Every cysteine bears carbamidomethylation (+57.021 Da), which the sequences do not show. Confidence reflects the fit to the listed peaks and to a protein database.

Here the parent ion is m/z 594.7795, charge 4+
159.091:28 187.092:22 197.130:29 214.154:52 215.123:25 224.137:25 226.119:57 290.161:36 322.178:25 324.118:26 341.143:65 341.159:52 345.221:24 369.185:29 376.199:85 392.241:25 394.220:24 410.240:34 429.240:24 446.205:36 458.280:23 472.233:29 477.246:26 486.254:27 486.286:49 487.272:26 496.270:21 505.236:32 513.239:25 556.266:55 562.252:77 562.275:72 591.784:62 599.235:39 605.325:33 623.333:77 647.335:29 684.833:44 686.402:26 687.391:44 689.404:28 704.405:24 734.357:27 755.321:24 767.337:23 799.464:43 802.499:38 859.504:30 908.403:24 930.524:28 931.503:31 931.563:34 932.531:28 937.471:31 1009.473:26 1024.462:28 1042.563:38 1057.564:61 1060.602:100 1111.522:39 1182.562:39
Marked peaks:
429.240  y4
215.123  y4 2+
486.254  y5 +G
623.333  y6 +H
376.199  y7 2+ +Q
937.471  y9 +DA
1024.462  y10 +S
1111.522  y11 +S
556.266  y11 2+
1182.562  y12 +A
591.784  y12 2+
684.833  y13 2+ +W
410.240  b4
734.357  y7-NH3
224.137  b2-H2O
322.178  b3-NH3
392.241  b4-H2O
214.154  a2
341.143  internal-PQD
599.235  internal-PQDEE
159.091  Imm-W
Plausible peptides:
#1 QLPAPQDEEWASSDAQHGPQGK	very likely
Modifications: none | Error: +4.7 ppm | Intensity explained: 38% | Backbone bonds with an ion: 10 of 21 | Protein: Protein AHNAK2 (AHNAK2, Q8IVF2) | Protein positions: 193-214 | Protein's organism: Homo sapiens | Neutral mass: 2375.089 Da

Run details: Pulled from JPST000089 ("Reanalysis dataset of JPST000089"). Sample source (organism): Homo sapiens. Recorded for this sample: strain: TIG-120; material: dermal fibroblast cells. Protease used: trypsin. Acquisition instrument: TripleTOF 5600.